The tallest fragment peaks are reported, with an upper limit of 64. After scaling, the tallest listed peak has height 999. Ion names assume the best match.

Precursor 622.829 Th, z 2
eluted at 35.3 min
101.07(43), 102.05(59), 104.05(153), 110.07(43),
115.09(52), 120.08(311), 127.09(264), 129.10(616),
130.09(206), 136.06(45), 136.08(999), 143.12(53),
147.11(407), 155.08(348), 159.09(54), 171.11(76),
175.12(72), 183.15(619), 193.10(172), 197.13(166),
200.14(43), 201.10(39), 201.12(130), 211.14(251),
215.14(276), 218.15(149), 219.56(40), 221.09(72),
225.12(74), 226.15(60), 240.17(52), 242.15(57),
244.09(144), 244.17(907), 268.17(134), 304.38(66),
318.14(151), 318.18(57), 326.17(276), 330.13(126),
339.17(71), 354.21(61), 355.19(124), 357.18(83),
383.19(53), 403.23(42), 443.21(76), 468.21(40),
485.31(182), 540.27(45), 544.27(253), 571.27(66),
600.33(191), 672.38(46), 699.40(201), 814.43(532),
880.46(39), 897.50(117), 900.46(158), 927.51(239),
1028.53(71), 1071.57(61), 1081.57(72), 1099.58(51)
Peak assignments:
| m/z | ion |
|---|---|
| 147.11 | y1 |
| 244.17 | y2 |
| 485.31 | y4 |
| 600.33 | y5 |
| 699.40 | y6 |
| 814.43 | y7 |
| 927.51 | y8 |
| 1081.57 | y10 |
| 221.09 | b2 |
| 318.14 | b3 |
| 129.10 | y1-H2O |
| 130.09 | y1-NH3 |
| 226.15 | y2-H2O |
| 354.21 | y3-H2O |
| 355.19 | y3-NH3 |
| 193.10 | a2 |
| 127.09 | int(GP-CO) |
| 155.08 | int(GP) |
| 183.15 | int(PL-CO) |
| 211.14 | int(PL) |
| 242.15 | int(LQ) |
| 268.17 | int(GPL) |
| 326.17 | int(PLD) |
| 330.13 | int(DVD) |
| 383.19 | int(GPLD) |
| 443.21 | int(LDVD) |
| 101.07 | imm Q |
| 136.08 | imm Y |
Proposed sequence: YGPLDVDLQPK, high, 99%
Theoretical neutral mass: 1243.6449 Da; Share of listed intensity explained: 69%; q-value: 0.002; Protein: Uncharacterized protein (PCOR1329_LOCUS41684, A0ABN9TRQ9); Protein positions: 93-103; Neutral mass: 1243.643 Da; Stretches of unproven order: L8-Q9

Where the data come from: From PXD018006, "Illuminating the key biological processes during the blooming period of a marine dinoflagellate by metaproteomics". Sample organism: Prorocentrum donghaiense. Conditions of this sample: material: cells (field phytoplankton); setting: coastal sea, dinoflagellate bloom area; extract: tryptic peptides, high-pH reversed-phase fraction. Proteins were subjected to digestion with trypsin. Instrument: Q Exactive HF (fragmentation by HCD).